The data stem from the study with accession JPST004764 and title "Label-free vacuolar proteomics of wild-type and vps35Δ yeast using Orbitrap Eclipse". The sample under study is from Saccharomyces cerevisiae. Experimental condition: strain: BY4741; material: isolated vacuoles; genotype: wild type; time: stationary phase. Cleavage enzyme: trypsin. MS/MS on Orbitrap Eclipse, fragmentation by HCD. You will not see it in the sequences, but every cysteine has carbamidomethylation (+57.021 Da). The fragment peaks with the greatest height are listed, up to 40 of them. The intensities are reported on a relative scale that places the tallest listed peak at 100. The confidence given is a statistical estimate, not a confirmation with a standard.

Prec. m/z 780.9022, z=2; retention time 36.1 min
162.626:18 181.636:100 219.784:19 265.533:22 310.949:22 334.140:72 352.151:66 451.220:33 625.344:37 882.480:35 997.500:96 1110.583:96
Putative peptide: TSYVIDTGVNINHK, probable
Modified residues: none
Monoisotopic mass: 1559.7944 Da
Error: -2.9 ppm
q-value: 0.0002
Protein's organism: Saccharomyces cerevisiae
Peptide ends: one end was not made by the enzyme
Order taken from the database: T1-Y3, T7-V9, N10-K14
Fragment assignments:
- b3-H2O, 334.140
- b3, 352.151
- b4, 451.220
- y5, 625.344
- y8, 882.480
- y9, 997.500
- y10, 1110.583